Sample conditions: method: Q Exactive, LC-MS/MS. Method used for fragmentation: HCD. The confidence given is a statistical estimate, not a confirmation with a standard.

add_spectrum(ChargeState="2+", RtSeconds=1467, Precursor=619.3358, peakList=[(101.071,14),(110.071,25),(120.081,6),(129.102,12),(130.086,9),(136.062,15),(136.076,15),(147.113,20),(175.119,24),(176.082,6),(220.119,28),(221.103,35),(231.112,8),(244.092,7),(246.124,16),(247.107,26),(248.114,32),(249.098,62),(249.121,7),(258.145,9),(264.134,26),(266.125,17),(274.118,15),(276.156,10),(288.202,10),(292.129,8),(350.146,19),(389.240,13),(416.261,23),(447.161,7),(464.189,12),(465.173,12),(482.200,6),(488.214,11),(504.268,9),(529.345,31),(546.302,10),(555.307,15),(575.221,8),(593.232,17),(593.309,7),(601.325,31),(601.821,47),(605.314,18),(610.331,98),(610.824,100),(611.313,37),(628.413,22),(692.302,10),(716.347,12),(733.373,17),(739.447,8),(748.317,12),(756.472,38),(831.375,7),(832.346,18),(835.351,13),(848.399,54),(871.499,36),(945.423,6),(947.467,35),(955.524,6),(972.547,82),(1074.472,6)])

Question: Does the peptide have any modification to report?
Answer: No, none to report.

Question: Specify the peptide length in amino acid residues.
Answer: 10 residues.

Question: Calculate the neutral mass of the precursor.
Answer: Computed: 1236.657 Da. Method: (m/z − 1.00728) × 2.

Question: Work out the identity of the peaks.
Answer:
a(1)	101.071
immonium H	110.071
y(1)	175.119
int(DQ)	244.092
b(2)-H2O	248.114
b(2)-NH3	249.098
b(2)	266.125
y(2)	288.202
b(3)-NH3	350.146
y(3)	416.261
b(4)-H2O	464.189
b(4)-NH3	465.173
b(4)	482.200
y(4)	529.345
y(9)-H2O 2+	546.302
y(9) 2+	555.307
b(5)-NH3	593.232
precursor-H2O 2+	610.331
precursor-NH3 2+	610.824
y(5)	628.413
b(6)-NH3	692.302
y(6)-NH3	739.447
y(6)	756.472
y(7)	871.499
y(8)-NH3	955.524
y(8)	972.547

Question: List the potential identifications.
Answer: QHTDQVIQLR (confidence 0.99)

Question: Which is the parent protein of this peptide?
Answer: Cytochrome P450 4A11 (CYP4A11, Q02928), residues 261 to 270; number of other genes with the same peptide: 1.

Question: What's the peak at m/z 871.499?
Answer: The annotation at m/z 871.499 is y(7), which stands for the last 7 residues (DQVIQLR), charge 1+.

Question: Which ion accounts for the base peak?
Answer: The peak at m/z 610.824 comes from precursor-NH3 2+, that is, the whole peptide after loss of ammonia.